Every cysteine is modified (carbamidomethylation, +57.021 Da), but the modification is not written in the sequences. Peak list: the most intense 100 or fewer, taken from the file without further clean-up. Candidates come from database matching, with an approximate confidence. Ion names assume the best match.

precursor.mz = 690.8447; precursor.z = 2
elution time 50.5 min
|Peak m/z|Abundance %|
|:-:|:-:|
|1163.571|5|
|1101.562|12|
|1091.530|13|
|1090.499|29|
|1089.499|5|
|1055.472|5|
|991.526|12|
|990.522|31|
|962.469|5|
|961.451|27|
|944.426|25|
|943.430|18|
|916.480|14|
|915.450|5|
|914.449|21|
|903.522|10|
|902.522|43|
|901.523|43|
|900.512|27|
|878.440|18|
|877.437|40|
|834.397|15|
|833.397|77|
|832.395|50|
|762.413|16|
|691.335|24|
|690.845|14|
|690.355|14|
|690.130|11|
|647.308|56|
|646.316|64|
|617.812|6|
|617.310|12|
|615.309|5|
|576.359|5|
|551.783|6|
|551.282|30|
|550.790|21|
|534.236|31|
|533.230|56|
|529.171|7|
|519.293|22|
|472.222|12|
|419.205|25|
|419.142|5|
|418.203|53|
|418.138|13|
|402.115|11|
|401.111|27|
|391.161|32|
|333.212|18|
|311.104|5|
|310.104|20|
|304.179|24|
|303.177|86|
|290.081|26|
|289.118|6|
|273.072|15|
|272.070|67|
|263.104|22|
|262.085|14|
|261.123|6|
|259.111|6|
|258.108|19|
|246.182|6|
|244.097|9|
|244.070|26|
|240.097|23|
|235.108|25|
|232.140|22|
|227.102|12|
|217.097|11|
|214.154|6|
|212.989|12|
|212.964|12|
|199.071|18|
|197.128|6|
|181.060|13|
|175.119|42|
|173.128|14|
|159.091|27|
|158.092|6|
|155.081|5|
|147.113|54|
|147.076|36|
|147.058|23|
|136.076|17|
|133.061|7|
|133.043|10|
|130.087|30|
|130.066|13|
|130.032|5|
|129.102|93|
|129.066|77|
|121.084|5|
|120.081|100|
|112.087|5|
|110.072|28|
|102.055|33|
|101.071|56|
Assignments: 101.071 [imm(Q)], 120.081 [imm(F)], 121.084 [imm(F) isotope], 129.102 [y1-H2O], 130.087 [y1-NH3], 147.113 [y1], 159.091 [imm(W)], 235.108 [a2], 246.182 [y2], 263.104 [b2], 333.212 [y3], 391.161 [b3], 519.293 [y4], 550.790 [y9-H2O^2], 551.282 [y9-NH3^2], 551.783 [y9-NH3^2 isotope], 617.310 [y10^2], 617.812 [y10^2 isotope], 690.845 [prec^2], 762.413 [y6], 877.437 [y7], 878.440 [y7 isotope], 990.522 [y8], 991.526 [y8 isotope], 1101.562 [y9-NH3]
Hits: {"FDQLDDKWSVK": "almost certain, 99%"}
Calculated mass: 1379.6721 Da
Error: +2.0 ppm
Explained intensity: 30%
Backbone bonds with an ion: 9 of 10
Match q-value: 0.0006
Residues the ladder does not order: D6-K7
Probably mixed in: ECEQWLDDAGR/2 at m/z 689.79, with 175.119 [y1], 232.140 [y2], 290.081 [b2], 303.177 [y3], 418.203 [y4], 533.230 [y5], 646.316 [y6], 832.395 [y7], 1089.499 [y9]

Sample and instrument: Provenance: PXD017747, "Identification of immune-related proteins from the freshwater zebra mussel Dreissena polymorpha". Sample: Dreissena polymorpha. Digestion enzyme: trypsin. The mass spectrometer was Q Exactive HF.